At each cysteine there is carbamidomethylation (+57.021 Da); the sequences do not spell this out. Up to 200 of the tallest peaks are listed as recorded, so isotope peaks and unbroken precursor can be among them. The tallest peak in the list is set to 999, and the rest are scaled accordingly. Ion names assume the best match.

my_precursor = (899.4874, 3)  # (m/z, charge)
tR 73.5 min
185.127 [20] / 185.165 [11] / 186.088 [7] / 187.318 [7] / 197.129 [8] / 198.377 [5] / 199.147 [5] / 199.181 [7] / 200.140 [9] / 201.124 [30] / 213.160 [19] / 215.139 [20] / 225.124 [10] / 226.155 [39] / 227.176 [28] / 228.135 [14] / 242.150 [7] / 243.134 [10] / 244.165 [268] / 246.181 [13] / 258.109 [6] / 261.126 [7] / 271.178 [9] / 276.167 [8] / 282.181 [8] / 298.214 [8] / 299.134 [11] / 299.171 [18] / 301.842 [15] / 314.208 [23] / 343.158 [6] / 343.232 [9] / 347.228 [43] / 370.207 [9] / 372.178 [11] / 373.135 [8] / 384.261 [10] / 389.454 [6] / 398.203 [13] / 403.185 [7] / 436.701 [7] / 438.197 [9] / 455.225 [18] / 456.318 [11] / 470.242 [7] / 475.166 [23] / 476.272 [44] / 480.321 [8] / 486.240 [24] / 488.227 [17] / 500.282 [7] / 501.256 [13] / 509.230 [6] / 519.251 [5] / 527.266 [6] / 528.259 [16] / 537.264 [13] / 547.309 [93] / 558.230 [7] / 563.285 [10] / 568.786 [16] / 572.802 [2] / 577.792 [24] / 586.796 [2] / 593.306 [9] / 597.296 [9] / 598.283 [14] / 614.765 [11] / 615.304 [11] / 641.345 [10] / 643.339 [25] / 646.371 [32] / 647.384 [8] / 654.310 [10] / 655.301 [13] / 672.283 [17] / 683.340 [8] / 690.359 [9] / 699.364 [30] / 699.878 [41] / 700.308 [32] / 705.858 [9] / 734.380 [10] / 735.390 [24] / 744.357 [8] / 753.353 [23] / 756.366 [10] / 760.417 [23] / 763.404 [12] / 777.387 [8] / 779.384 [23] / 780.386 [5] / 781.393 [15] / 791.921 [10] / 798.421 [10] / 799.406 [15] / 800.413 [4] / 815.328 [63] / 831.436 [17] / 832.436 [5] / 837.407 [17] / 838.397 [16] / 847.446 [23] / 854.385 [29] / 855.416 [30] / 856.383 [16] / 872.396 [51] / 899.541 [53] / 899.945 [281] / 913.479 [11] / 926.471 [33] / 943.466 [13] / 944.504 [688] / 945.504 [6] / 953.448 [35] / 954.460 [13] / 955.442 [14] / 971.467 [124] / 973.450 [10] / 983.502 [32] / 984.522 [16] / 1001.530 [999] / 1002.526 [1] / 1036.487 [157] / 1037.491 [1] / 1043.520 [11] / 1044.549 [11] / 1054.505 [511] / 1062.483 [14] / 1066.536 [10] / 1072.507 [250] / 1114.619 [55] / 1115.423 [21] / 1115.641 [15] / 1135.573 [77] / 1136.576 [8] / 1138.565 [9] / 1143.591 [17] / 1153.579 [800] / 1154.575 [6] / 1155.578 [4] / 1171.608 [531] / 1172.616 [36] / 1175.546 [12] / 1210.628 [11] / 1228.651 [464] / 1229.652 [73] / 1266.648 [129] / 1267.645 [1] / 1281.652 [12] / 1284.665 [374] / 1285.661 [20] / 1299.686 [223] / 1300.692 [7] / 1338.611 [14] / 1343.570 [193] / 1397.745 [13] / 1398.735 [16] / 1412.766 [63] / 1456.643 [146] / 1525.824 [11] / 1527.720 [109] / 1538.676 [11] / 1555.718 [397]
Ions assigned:
246.181	y2
347.228	y3
476.272	y4
547.309	y5
646.371	y6
760.417	y7
847.446	y8
944.504	y9
1001.530	y10
501.256	y10 2+
1114.619	y11
1171.608	y12
1228.651	y13
1299.686	y14
1412.766	y15
243.134	b2
372.178	b3
615.304	b5
872.396	b7
436.701	b7 2+
971.467	b8
486.240	b8 2+
1072.507	b9
1284.665	b11
1397.745	b12
1525.824	b14
763.404	b14 2+
791.921	b15 2+
983.502	y10-H2O
1210.628	y13-H2O
641.345	y14-H2O 2+
225.124	b2-H2O
597.296	b5-H2O
598.283	b5-NH3
854.385	b7-H2O
953.448	b8-H2O
1054.505	b9-H2O
1153.579	b10-H2O
577.792	b10-NH3 2+
1266.648	b11-H2O
215.139	a2
943.466	a8
185.127	internal-LA
185.165	internal-VL-CO
186.088	internal-AGG
199.181	internal-LL-CO
200.140	internal-QV-CO
201.124	internal-VT
213.160	internal-VL
227.176	internal-LL
228.135	internal-QV
242.150	internal-LAG
258.109	internal-EQ
298.214	internal-LLA
299.134	internal-PSN
299.171	internal-LAGG
314.208	internal-TVL
373.135	internal-DEQ
398.203	internal-PSNV
945.504	y9 13C
1002.526	y10 13C
1154.575	b10-H2O 13C
1155.578	b10-H2O 13C2
1172.616	y12 13C
1229.652	y13 13C
1267.645	b11-H2O 13C
1285.661	b11 13C
1300.692	y14 13C
Best hit: ELEKDEQVTVLLAGGLGPSNVAETVK
Match probability: 99%
Mods: none
Mass error: +4.6 ppm
Share of listed intensity explained: 69%
Bond coverage: 20 of 25
Taxon: Sordaria macrospora
Precursor neutral mass: 2695.440 Da
Order not shown by the fragments: E1-L2, K4-D5, E6-Q7, V10-L11, V25-K26

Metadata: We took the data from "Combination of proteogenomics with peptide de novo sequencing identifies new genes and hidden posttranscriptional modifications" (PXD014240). Source species: Sordaria macrospora. The sample: strain: R19027 (wild type); genotype: wild type; genome: PRJNA391581; material: mycelium; time: 7 days; medium: BMM liquid medium; method: trypsin digestion, pH 8. The proteins were cleaved with trypsin.